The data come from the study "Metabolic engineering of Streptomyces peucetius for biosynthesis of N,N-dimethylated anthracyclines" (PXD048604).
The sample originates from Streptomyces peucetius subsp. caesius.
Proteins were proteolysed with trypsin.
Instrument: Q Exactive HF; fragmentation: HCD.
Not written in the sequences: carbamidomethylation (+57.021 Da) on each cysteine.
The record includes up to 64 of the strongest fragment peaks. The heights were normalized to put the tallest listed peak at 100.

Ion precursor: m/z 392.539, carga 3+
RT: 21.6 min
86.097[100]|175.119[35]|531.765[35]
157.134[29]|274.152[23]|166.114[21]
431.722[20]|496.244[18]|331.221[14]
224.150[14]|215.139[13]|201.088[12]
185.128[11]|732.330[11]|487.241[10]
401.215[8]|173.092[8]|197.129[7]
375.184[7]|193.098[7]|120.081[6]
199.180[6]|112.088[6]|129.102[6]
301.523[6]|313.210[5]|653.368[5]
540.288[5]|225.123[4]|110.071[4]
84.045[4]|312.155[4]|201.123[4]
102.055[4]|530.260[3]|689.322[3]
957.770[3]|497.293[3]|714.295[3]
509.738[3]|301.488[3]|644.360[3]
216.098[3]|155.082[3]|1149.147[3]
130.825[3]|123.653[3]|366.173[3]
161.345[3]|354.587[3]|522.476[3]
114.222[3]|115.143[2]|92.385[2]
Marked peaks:
175.12: y1 +R
331.22: y2 +R
166.11: y2 2+
274.15: y4 2+ +TD
375.18: y6 2+ +SD
431.72: y7 2+ +I
496.24: y8 2+ +E
531.77: y9 2+ +A
185.13: b2 +LA
313.21: y2-H2O
732.33: y6-NH3
366.17: y6-H2O 2+
487.24: y8-H2O 2+
157.13: a2
173.09: int AE-CO
201.09: int AE
201.12: int IS
84.05: Imm-E-H2O
86.10: Imm-L/I
102.06: Imm-E
112.09: Imm-R-NH3
Best match: LAEISDTDRR
ID confidence: 99%
Theoretical neutral mass: 1174.5942 Da
Intensity explained: 71%
Bond coverage: 7 of 9
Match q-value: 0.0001